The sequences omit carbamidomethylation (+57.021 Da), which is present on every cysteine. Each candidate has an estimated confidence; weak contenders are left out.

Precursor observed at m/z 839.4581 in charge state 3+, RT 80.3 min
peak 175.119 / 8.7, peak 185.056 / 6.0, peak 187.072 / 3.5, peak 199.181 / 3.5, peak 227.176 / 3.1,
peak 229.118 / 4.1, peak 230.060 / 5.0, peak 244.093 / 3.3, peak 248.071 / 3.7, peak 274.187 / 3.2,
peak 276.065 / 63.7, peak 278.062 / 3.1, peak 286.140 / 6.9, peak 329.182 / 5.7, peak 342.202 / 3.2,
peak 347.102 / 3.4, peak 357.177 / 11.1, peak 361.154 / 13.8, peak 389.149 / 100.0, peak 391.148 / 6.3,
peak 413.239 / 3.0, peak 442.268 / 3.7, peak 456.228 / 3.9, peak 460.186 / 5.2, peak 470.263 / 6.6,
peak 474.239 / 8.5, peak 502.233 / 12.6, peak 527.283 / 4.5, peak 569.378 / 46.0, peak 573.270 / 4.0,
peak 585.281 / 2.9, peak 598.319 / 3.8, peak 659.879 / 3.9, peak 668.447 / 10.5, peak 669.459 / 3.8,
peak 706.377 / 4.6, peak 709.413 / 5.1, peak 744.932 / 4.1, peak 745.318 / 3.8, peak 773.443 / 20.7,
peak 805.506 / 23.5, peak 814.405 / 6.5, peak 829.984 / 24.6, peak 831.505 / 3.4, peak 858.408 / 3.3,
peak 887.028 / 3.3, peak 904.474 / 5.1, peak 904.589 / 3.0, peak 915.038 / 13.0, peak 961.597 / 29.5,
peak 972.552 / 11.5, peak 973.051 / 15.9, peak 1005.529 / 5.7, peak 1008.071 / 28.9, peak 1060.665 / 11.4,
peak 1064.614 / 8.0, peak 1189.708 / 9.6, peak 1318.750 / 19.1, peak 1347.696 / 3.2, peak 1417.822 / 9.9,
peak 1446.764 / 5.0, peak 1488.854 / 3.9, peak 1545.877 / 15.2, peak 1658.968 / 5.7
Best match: CDLIADGIIGAVEEVGVHVPVVVR [very high, 99%]
Molecular formula: C111H186N30O34S; Theoretical neutral mass: 2515.3468 Da; Explained intensity: 86%; Backbone bonds with an ion: 19 of 23; Source protein: Succinate--CoA ligase [ADP-forming] subunit beta (sucC, Q7N6V5); Precursor neutral mass: 2515.352 Da
Explained peaks: {"175.119": "y1", "187.072": "internal AD", "199.181": "internal LI-CO", "227.176": "internal LI", "229.118": "internal DL", "244.093": "internal ADG", "248.071": "a2", "274.187": "y2", "276.065": "b2", "286.140": "internal DGI", "342.202": "internal DLI", "357.177": "internal IADG", "361.154": "a3", "389.149": "b3", "413.239": "internal DLIA", "474.239": "a4", "502.233": "b4", "569.378": "y5", "573.270": "b5", "659.879": "y12++", "668.447": "y6", "669.459": "y6 isotope", "709.413": "y13++", "744.932": "y14++", "745.318": "b7", "773.443": "y15++", "805.506": "y7", "829.984": "y16++", "858.408": "b8", "915.038": "y18++", "961.597": "y9", "972.552": "y19++", "973.051": "y19++ isotope", "1008.071": "y20++", "1060.665": "y10", "1064.614": "y21++", "1189.708": "y11", "1318.750": "y12", "1417.822": "y13", "1488.854": "y14", "1545.877": "y15", "1658.968": "y16"}

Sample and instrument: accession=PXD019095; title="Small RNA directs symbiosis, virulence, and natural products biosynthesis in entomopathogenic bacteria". The sample originates from Photorhabdus laumondii. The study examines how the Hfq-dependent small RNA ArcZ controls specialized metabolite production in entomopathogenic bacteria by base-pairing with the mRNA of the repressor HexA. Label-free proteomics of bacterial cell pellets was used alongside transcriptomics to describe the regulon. Cell pellets lysed in deoxycholate buffer, reduced with TCEP, alkylated with chloroacetamide, trypsin digested, desalted on C18 spin columns; nanoLC C18 30 min gradient on Q Exactive Plus, label-free quantification. The protein sample was treated with trypsin for digestion.